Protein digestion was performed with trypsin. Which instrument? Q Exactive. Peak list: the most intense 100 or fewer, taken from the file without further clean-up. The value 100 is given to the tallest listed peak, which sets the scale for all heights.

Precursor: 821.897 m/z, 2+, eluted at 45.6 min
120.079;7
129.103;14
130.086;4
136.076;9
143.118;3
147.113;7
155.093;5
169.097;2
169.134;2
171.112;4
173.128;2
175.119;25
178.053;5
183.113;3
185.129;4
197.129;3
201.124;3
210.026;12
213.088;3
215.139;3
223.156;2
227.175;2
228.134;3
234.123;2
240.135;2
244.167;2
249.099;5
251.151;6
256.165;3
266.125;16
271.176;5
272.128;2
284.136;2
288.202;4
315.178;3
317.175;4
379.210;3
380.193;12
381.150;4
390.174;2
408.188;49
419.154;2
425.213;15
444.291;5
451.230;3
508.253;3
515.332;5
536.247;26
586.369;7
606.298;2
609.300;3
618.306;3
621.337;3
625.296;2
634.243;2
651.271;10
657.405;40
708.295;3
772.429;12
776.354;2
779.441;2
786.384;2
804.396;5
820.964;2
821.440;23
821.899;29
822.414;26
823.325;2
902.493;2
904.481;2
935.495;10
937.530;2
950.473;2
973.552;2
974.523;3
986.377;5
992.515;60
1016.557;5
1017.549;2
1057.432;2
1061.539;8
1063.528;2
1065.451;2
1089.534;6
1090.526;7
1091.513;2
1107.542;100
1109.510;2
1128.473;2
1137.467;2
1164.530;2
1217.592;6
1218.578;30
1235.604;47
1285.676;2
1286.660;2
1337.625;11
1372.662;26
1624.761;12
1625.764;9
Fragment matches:
175.119 y1 +R
536.247 y4 +EMT
651.271 y5 +D
708.295 y6 +G
1065.451 y9 +ELD
1164.530 y10 +V
169.097 b2 +VS(-h2o)
380.193 b4 +NP
935.495 b9
992.515 b10 +G
1107.542 b11 +D
390.174 y3-NH3
634.243 y5-NH3
1089.534 b11-H2O
1090.526 b11-NH3
1218.578 b12-H2O
Sequence: VS(-h2o)NPVVELDGDEMTR
Assignment confidence: medium, 75%
Next best: other - very low, 25%